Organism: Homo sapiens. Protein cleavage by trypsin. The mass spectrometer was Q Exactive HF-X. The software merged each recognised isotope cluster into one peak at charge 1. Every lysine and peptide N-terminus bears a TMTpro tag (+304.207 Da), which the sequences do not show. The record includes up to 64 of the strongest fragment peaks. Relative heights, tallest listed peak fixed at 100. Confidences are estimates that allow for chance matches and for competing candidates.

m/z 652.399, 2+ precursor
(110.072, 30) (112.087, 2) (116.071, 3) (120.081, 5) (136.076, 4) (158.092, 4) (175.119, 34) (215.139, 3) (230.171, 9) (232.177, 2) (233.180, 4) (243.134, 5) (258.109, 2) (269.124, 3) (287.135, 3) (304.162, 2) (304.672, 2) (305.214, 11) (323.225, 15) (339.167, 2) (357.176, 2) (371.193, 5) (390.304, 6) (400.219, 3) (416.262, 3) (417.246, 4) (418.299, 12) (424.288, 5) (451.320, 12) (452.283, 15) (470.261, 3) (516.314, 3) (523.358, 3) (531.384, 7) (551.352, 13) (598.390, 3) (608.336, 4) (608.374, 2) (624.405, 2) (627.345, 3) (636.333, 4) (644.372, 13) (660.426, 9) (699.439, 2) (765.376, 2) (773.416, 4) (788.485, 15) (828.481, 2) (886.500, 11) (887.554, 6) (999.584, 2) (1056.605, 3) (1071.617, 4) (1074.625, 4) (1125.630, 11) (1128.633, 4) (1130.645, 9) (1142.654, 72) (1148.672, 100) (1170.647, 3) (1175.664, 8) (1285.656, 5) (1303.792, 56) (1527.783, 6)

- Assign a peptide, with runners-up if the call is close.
  IIEQVLER (confident)

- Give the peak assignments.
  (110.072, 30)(?) (112.087, 2)(imm. R-NH3) (116.071, 3)(?) (120.081, 5)(?) (136.076, 4)(?) (158.092, 4)(y1-NH3+) (175.119, 34)(y1+) (215.139, 3)(?) (230.171, 9)(?) (232.177, 2)(?) (233.180, 4)(?) (243.134, 5)(?) (258.109, 2)(?) (269.124, 3)(?) (287.135, 3)(y2-NH3+) (304.162, 2)(y2+) (304.672, 2)(?) (305.214, 11)(tag ion) (323.225, 15)(?) (339.167, 2)(int. EQV-H2O) (357.176, 2)(int. EQV) (371.193, 5)(int. IEQ) (390.304, 6)(a1+) (400.219, 3)(y3-NH3+) (416.262, 3)(?) (417.246, 4)(y3+) (418.299, 12)(b1+) (424.288, 5)(?) (451.320, 12)(?) (452.283, 15)(?) (470.261, 3)(int. IEQV) (516.314, 3)(y4+) (523.358, 3)(?) (531.384, 7)(b2+) (551.352, 13)(?) (598.390, 3)(?) (608.336, 4)(?) (608.374, 2)(?) (624.405, 2)(?) (627.345, 3)(y5-NH3+) (636.333, 4)(?) (644.372, 13)(y5+) (660.426, 9)(b3+) (699.439, 2)(?) (765.376, 2)(?) (773.416, 4)(y6+) (788.485, 15)(b4+) (828.481, 2)(?) (886.500, 11)(y7+) (887.554, 6)(b5+) (999.584, 2)(?) (1056.605, 3)(?) (1071.617, 4)(?) (1074.625, 4)(?) (1125.630, 11)(?) (1128.633, 4)(?) (1130.645, 9)(?) (1142.654, 72)(?) (1148.672, 100)(?) (1170.647, 3)(?) (1175.664, 8)(?) (1285.656, 5)(?) (1303.792, 56)(prec+) (1527.783, 6)(?)

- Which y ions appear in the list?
  y1, y2, y3, y4, y5, y6 and y7.

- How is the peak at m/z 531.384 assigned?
  The identity of the m/z 531.384 peak is b2+: the first 2 residues (II), charge 1+.

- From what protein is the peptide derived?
  Vacuolar protein sorting-associated protein 33B (VPS33B, Q9H267), residues 524 to 531.